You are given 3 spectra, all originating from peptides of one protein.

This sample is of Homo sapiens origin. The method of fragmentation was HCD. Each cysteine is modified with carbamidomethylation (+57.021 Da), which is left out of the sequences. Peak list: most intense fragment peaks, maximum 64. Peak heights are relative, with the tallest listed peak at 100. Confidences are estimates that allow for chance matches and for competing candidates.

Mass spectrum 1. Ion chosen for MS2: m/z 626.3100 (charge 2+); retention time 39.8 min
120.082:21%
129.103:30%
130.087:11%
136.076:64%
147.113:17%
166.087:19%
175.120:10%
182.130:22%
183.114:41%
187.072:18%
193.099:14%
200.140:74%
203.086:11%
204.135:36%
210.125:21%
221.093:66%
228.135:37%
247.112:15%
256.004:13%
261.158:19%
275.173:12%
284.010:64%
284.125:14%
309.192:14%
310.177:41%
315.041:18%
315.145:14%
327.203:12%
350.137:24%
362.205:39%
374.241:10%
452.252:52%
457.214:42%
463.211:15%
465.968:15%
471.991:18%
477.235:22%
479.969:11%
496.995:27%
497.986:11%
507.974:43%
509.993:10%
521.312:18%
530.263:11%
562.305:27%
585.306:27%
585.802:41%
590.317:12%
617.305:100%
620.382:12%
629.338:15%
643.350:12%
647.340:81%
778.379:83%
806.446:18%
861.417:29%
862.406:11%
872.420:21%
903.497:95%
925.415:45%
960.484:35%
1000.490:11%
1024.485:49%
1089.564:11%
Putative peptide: QVVM(ox)MGLDSAGK
Assignment confidence: 99%
Lower-ranked matches: nothing close
Peak assignments: 129.103 y1-18, 130.087 y1-17, 147.113 y1, 200.140 a2, 204.135 y2, 210.125 b2-18, 228.135 b2, 247.112 internal VM(ox), 275.173 y3, 309.192 b3-18, 310.177 b3-17, 327.203 b3, 362.205 y4, 457.214 b4-17, 463.211 y9^2+, 477.235 y5, 590.317 y6, 617.305 parent-18^2+, 647.340 y7, 778.379 y8, 861.417 y9-64, 925.415 y9, 960.484 y10-64, 1024.485 y10

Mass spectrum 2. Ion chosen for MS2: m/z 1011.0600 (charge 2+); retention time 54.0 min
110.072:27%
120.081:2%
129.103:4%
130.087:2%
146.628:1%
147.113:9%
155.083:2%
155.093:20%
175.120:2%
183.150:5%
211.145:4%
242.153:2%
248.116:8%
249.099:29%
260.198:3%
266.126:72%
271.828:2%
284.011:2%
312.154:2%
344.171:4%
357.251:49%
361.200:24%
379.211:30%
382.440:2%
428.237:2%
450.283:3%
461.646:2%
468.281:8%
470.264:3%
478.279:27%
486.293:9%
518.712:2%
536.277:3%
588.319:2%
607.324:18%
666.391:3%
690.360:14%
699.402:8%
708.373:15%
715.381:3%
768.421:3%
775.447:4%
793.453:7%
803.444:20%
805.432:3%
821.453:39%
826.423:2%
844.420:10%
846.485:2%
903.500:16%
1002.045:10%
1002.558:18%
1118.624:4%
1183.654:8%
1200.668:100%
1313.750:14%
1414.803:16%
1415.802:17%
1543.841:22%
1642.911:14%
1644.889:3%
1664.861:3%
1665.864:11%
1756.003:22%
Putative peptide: HQLVETLPTVGFNVEPLK
Assignment confidence: 99%
Lower-ranked matches: nothing close
Peak assignments: 110.072 H immonium, 120.081 F immonium, 129.103 y1-18, 130.087 y1-17, 147.113 y1, 183.150 internal LP-28, 211.145 internal LP, 242.153 internal QL, 248.116 b2-18, 249.099 b2-17, 260.198 y2, 266.126 b2, 357.251 y3, 361.200 b3-18, 379.211 b3, 450.283 a4, 468.281 y4-18, 470.264 internal QLVE, 478.279 b4, 486.293 y4, 588.319 b11^2+, 607.324 b5, 690.360 b6-18, 699.402 y6, 708.373 b6, 768.421 b14^2+, 803.444 b7-18, 821.453 b7, 846.485 y7, 903.500 y8, 1002.045 parent-18^2+, 1002.558 y9, 1118.624 b10, 1183.654 y11-17, 1200.668 y11, 1313.750 y12, 1414.803 y13, 1415.802 y13 M+1, 1543.841 y14, 1642.911 y15, 1664.861 b15, 1756.003 y16

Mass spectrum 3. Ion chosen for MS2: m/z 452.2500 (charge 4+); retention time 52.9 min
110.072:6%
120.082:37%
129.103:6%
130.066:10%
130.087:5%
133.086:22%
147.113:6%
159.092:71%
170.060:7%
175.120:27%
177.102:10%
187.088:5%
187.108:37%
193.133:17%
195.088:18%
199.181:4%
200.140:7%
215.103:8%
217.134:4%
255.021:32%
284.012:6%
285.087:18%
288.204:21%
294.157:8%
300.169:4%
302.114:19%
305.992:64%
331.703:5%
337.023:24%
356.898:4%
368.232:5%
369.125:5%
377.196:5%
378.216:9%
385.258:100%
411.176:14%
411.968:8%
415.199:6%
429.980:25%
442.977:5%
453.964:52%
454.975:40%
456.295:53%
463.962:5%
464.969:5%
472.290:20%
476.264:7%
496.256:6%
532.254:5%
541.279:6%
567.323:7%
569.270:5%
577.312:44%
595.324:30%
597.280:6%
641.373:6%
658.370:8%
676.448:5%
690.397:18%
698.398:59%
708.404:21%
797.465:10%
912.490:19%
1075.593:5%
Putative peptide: GHVSLTLWDVGGQAPLR
Assignment confidence: 99%
Lower-ranked matches: nothing close
Peak assignments: 110.072 H immonium, 159.092 W immonium, 175.120 y1, 187.108 internal VS, 193.133 y3^2+, 195.088 b2, 215.103 internal DV, 288.204 y2, 294.157 b3, 300.169 internal LW, 302.114 internal WD, 368.232 y3-17, 385.258 y3, 415.199 internal LWD, 456.295 y4, 476.264 b5-18, 496.256 b9-18^2+, 541.279 y10-17^2+, 567.323 y5-17, 577.312 b6-18, 595.324 b6, 641.373 y6, 690.397 b7-18, 698.398 y7, 708.404 b7, 797.465 y8, 912.490 y9

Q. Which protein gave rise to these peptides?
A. ADP-ribosylation factor-like protein 11 (ARL11, Q969Q4).

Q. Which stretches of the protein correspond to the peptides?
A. QVVMMGLDSAGK (14-25), HQLVETLPTVGFNVEPLK (35-52), GHVSLTLWDVGGQAPLR (55-71).

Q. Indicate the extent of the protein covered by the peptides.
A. The peptides include 47 of the 196 residues of the protein (24%).